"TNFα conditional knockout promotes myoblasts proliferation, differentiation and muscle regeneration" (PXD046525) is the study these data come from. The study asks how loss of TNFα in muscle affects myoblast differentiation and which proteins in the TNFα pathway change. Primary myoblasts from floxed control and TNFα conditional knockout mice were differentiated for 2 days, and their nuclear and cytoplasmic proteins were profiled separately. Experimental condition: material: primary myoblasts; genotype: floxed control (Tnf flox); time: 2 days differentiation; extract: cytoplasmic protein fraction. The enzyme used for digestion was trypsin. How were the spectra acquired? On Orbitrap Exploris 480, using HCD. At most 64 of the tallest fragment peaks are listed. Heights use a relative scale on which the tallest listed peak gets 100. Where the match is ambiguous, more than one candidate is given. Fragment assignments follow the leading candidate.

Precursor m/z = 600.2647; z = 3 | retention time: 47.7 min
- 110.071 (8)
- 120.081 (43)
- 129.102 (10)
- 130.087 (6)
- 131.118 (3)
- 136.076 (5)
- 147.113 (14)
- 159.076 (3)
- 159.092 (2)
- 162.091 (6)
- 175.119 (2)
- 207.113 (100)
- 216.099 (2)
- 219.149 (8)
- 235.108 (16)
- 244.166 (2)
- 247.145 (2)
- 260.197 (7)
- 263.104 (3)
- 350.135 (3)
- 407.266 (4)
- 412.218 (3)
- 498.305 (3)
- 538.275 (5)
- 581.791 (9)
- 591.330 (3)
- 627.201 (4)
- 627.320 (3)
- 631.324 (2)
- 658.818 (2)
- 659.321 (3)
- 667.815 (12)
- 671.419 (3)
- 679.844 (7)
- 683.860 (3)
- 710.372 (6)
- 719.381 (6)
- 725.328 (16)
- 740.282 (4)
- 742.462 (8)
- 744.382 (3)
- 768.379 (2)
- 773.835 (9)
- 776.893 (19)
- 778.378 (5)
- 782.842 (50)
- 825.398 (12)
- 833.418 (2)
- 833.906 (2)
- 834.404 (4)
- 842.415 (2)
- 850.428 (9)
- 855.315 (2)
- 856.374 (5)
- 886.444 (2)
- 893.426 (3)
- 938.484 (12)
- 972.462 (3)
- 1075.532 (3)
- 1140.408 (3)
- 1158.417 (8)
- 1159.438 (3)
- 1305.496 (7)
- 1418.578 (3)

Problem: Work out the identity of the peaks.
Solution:
  147.113 y1
  260.197 y2
  407.266 y3
  710.372 y6
  825.398 y7
  938.484 y8
  538.275 y9(2+)
  581.791 y10(2+)
  667.815 y12(2+)
  725.328 y13(2+)
  782.842 y14(2+)
  856.374 y15(2+)
  235.108 b2
  350.135 b3
  129.102 y1-18
  130.087 y1-17
  773.835 y14-18(2+)
  207.113 a2
  263.104 int. FD
  110.071 immonium H
  120.081 immonium F

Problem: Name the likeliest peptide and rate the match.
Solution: SFDN[+0.9840]GDSHLDSSEFLK
Confidence in the match: high

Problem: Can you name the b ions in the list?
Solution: b2 and b3.

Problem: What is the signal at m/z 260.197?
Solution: The m/z 260.197 peak is y2, meaning the last 2 residues (LK), charge 1+.

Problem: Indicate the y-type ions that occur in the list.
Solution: y1, y2, y3, y6, y7, y8, y9, y10, y12, y13, y14 and y15.